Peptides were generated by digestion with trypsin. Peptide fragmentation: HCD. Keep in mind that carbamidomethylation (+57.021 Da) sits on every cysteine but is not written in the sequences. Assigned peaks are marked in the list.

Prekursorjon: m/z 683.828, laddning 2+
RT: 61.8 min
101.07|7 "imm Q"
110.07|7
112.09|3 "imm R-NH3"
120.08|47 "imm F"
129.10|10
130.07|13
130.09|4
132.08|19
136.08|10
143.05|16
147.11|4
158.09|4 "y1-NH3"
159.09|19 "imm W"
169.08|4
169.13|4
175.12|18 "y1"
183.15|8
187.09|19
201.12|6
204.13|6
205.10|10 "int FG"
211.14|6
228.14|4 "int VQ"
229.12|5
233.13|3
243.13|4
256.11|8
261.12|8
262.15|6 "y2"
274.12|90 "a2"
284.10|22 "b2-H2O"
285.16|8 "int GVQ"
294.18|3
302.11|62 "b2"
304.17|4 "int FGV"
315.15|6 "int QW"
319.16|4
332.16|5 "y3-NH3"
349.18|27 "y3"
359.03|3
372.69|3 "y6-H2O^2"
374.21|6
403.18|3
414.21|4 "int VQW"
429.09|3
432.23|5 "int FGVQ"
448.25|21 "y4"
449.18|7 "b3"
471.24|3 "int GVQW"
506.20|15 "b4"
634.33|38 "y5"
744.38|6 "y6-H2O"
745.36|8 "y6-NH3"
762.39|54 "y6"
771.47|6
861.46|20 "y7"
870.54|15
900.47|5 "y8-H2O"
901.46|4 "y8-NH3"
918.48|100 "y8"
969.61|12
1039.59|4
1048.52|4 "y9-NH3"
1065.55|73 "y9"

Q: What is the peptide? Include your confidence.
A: DWFGVQWVSSR (high)